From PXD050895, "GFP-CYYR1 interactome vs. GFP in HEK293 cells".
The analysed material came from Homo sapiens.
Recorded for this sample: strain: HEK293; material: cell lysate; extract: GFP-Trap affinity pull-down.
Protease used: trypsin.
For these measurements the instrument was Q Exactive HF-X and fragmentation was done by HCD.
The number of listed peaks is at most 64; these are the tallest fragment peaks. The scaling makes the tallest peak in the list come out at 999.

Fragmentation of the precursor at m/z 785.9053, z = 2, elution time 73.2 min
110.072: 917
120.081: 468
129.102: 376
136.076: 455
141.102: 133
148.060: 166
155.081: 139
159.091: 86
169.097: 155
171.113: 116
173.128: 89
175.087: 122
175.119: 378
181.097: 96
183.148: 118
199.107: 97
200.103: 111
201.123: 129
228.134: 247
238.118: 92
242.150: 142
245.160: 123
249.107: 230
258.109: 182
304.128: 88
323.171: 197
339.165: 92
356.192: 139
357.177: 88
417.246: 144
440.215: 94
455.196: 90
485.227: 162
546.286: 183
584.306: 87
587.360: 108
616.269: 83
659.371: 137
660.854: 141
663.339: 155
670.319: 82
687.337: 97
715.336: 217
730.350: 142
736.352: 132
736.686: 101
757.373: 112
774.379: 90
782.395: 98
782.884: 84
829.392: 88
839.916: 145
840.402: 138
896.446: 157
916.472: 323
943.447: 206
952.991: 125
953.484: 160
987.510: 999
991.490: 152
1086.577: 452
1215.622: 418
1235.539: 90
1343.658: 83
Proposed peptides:
1) GGLQEVAEQLELER | almost certain, 99%
Backbone bonds with an ion: 9 of 13 | Measured neutral mass: 1569.796 Da | Residues whose order the peaks leave open: G1-L3, E8-Q9, L12-E13
Marked peaks: 175.119: y1, 228.134: b3, 339.165: b4-NH3, 356.192: b4, 357.177: internal QEV, 417.246: y3, 546.286: y4, 584.306: b6, 659.371: y5, 663.339: y11-H2O²⁺, 916.472: y7, 987.510: y8, 1086.577: y9, 1215.622: y10